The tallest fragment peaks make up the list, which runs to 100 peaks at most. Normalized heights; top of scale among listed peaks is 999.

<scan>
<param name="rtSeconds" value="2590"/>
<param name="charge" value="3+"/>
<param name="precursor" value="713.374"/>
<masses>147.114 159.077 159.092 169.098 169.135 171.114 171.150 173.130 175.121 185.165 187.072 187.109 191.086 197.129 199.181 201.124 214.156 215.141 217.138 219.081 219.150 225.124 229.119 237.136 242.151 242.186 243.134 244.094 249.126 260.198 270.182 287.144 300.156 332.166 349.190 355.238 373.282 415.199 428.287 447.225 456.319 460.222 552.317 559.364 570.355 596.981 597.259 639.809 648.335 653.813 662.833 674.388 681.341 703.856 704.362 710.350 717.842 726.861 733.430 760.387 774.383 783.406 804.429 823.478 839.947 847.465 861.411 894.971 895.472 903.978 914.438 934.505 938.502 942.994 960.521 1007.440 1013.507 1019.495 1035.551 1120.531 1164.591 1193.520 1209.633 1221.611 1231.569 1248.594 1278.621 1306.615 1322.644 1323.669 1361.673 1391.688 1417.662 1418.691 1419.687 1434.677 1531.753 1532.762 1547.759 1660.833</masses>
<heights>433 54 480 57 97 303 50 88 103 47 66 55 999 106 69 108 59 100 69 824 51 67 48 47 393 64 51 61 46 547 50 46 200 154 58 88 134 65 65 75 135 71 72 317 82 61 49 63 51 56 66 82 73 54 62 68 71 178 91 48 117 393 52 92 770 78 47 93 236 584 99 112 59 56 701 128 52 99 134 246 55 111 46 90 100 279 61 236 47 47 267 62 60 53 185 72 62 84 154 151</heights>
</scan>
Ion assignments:
mz,ion
147.114,y1+
159.092,imm(W)
191.086,a2+
214.156,LQ-CO internal
219.081,b2+
242.151,LQ internal
242.186,y2-H2O+
244.094,QD internal
260.198,y2+
332.166,b3+
355.238,LQL internal
373.282,y3+
415.199,DWL internal
460.222,b4+
559.364,y4+
662.833,y10++
674.388,y5+
726.861,y11++
783.406,y12++
839.947,y13++
894.971,y14-H2O++
895.472,y14-NH3++
903.978,y14++
938.502,y7+
960.521,y15++
1209.633,y9+
First choice: SMLQLLQDRDTYDWLLK - near certain, 99%
Molecular formula: C96H152N24O29S | Monoisotopic mass: 2137.0878 Da | Share of listed intensity explained: 54% | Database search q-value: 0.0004 | Observed mass: 2137.100 Da | Residues the ladder does not order: S1-M2, R9-D10, T11-Y12

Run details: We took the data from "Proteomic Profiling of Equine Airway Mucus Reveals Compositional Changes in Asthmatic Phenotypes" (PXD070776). The biological source of the sample is Equus caballus. Sample conditions: material: airway mucus from bronchoalveolar lavage fluid; extract: Alcian Blue precipitated mucus pellet, FASP tryptic digest. The enzyme used for digestion was trypsin. Fragment spectra were generated by HCD and measured on Q Exactive HF.